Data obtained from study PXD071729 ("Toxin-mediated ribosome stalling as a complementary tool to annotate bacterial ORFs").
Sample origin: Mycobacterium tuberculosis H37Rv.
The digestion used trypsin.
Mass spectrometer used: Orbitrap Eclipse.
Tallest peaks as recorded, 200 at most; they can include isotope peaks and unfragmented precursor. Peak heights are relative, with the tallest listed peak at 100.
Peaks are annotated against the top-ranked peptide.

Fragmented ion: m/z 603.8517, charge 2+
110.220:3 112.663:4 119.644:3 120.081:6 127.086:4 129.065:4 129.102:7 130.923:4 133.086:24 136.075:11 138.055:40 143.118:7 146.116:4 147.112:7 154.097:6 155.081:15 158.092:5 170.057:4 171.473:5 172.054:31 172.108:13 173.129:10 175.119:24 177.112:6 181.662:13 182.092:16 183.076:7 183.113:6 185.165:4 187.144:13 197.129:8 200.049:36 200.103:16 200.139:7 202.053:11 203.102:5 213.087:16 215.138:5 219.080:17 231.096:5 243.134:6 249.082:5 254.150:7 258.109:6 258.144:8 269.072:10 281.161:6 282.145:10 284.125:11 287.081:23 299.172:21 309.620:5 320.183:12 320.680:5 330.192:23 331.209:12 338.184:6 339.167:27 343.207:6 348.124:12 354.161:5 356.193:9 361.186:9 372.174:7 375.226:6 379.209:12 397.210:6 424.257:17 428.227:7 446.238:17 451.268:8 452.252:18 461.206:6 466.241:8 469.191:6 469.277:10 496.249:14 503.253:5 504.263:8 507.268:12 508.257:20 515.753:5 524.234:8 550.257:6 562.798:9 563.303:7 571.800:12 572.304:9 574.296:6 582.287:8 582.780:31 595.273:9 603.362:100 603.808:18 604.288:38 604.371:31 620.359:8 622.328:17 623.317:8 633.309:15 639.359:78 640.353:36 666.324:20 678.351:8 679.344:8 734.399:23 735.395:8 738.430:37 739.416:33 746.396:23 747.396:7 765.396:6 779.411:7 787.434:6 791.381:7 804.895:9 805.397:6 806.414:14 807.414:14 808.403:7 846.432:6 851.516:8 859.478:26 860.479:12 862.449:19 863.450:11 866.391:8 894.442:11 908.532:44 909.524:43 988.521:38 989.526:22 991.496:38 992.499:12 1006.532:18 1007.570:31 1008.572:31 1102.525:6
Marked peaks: 158.09 (y1-17), 172.11 (a2), 175.12 (y1), 182.09 (b2-18), 183.08 (b2-17), 200.10 (b2), 281.16 (b3-18), 282.15 (b3-17), 299.17 (b3), 320.18 (y6^2), 331.21 (y3), 338.18 (b4-18), 339.17 (b4-17), 356.19 (b4), 428.23 (y4-17), 451.27 (b5-18), 452.25 (b5-17), 469.28 (b5), 622.33 (y6-17), 639.36 (y6), 738.43 (y7), 851.52 (y8), 908.53 (y9)
Ranking:
* QAVGIVPPNGVR, 0.99
PTMs: none
Elemental formula: C53H91N17O15
Theoretical neutral mass: 1205.6881 Da
Explained intensity: 21%
Bonds covered: 7 of 11
Measured neutral mass: 1205.689 Da
Residues whose order the peaks leave open: Q1-A2, P7-N9, G10-V11
Likely interfering peptide: AM(+15.99)ELIEEVEK [z=2] - 147.11 (y1), 219.08 (b2), 348.12 (b3), 375.23 (y3), 461.21 (b4), 633.31 (y5), 746.40 (y6), 859.48 (y7), 988.52 (y8)